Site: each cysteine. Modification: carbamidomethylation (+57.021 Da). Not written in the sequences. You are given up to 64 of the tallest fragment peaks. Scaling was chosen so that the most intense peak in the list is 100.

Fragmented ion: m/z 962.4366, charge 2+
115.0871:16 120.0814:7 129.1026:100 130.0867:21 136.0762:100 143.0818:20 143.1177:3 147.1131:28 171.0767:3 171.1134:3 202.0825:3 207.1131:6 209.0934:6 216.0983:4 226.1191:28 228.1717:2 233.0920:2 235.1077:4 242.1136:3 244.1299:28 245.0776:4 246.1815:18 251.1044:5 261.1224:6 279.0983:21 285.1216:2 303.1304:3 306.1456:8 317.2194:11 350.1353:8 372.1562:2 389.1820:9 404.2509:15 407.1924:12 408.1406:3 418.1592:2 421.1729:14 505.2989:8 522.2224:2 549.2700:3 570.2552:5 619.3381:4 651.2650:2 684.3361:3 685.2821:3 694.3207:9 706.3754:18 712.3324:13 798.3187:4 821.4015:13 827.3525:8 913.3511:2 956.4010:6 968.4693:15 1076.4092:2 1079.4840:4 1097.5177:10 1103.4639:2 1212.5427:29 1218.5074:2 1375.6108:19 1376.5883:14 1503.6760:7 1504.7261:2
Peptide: AAYDKYDEFDSNTSAVK
Assignment confidence: almost certain
Alternatives: nothing close
PTMs: none; Chemical formula: C84H122N20O32; Theoretical neutral mass: 1922.8534 Da; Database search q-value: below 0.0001
Assigned peaks:
147.11	y_1 +K
246.18	y_2 +V
317.22	y_3 +A
404.25	y_4 +S
505.30	y_5 +T
619.34	y_6 +N
706.38	y_7 +S
821.40	y_8 +D
968.47	y_9 +F
1097.52	y_10 +E
1212.54	y_11 +D
1375.61	y_12 +Y
143.08	b_2 +AA
306.15	b_3 +Y
421.17	b_4 +D
549.27	b_5 +K
712.33	b_6 +Y
827.35	b_7 +D
956.40	b_8 +E
1103.46	b_9 +F
1218.51	b_10 +D
129.10	y_1-H2O
130.09	y_1-NH3
228.17	y_2-H2O
694.32	b_6-H2O
115.09	a_2
684.34	a_6
143.12	internal AV-CO
171.11	internal AV
202.08	internal SN
207.11	internal AY-CO
216.10	internal NT
235.11	internal AY
244.13	internal DK
245.08	internal DE
251.10	internal YD-CO
279.10	internal YD
285.12	internal SNT-H2O
303.13	internal SNT
350.14	internal AYD
407.19	internal YDK
408.14	internal YDE
418.16	internal DSNT
522.22	internal DKYD
570.26	internal YDKY
120.08	immonium F
136.08	immonium Y

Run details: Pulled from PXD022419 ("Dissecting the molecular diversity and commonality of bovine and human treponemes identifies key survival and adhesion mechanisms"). Conditions of this sample: material: cell pellet. For digestion, trypsin was used. The peptides were measured on Q Exactive.